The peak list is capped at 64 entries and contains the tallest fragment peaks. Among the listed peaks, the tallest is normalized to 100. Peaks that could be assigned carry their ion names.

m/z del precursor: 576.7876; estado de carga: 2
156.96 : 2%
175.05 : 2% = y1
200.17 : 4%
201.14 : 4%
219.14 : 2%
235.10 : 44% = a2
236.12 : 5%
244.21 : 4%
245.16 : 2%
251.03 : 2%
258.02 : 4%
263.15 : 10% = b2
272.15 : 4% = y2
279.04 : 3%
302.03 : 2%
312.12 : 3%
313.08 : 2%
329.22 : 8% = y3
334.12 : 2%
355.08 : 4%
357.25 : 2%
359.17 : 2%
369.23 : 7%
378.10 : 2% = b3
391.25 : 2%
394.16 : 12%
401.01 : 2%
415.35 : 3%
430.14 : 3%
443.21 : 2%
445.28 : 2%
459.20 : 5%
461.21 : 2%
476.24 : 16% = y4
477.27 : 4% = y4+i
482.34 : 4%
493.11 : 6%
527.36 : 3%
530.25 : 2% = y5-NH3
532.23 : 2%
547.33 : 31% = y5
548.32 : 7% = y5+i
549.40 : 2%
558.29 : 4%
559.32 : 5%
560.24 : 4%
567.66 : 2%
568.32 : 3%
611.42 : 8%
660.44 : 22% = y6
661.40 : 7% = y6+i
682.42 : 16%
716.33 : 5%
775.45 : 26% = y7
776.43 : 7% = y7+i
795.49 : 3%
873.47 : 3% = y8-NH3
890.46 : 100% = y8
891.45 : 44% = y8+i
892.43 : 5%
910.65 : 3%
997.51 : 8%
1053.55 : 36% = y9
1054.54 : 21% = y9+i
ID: VYDDIAFGPR
ID confidence: 99%
Mods: none; Bond coverage: 9 of 9; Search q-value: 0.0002

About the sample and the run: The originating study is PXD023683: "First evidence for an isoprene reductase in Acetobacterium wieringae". Sample conditions: organism: enrichment culture (Acetobacterium wieringae and Comamonas sp.); material: cells; medium: H2/bicarbonate minimal medium; treatment: no isoprene; time: 10 days. Proteins were proteolysed with trypsin. The mass spectrometer used was Orbitrap Fusion Lumos, with HCD as the fragmentation method. Fragment masses are of low resolution, good to about 0.5 m/z.